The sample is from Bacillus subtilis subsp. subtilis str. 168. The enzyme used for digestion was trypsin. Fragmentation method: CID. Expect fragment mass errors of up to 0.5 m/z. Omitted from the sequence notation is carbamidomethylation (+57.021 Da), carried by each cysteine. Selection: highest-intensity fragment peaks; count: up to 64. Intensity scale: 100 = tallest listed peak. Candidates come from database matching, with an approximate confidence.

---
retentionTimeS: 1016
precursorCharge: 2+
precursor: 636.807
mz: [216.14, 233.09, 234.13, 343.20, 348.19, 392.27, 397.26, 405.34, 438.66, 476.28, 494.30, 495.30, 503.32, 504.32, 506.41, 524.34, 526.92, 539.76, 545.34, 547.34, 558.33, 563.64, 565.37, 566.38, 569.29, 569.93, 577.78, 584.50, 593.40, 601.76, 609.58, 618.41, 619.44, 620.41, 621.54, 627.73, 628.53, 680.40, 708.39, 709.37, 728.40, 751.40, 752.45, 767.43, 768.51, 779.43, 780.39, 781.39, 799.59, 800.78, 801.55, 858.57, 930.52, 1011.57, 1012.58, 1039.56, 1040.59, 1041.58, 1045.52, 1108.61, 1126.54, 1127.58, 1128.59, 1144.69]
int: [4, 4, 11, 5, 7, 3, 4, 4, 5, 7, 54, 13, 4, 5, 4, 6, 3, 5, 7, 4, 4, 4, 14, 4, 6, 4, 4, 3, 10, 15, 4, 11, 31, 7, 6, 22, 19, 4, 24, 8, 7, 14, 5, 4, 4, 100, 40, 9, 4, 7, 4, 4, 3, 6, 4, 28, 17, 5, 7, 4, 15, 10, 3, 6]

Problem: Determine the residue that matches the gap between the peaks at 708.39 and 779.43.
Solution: Difference 71.04, in line with alanine (A) (residue mass 71.04).

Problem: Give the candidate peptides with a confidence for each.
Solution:
1. ARDMAYAPYSK (99%)

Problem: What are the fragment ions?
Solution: 216.14 y2-H2O, 234.13 y2, 343.20 b3, 397.26 y3, 476.28 y4-H2O, 494.30 y4, 495.30 y4 iso1, 545.34 b5, 547.34 y5-H2O, 565.37 y5, 566.38 y5 iso1, 601.76 y10^2, 627.73 prec-H2O^2, 680.40 a6, 708.39 b6, 709.37 b6 iso1, 728.40 y6, 751.40 a7, 779.43 b7, 780.39 b7 iso1, 799.59 y7, 930.52 y8, 1011.57 a9, 1039.56 b9, 1040.59 b9 iso1, 1045.52 y9, 1108.61 b10-H2O, 1126.54 b10, 1127.58 b10 iso1

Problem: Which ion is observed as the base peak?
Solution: The annotation at m/z 779.43 is b7, which stands for the first 7 residues (ARDMAYA), charge 1+.

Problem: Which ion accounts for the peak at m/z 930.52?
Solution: The signal at m/z 930.52 corresponds to y8, namely the last 8 residues (MAYAPYSK), charge 1+.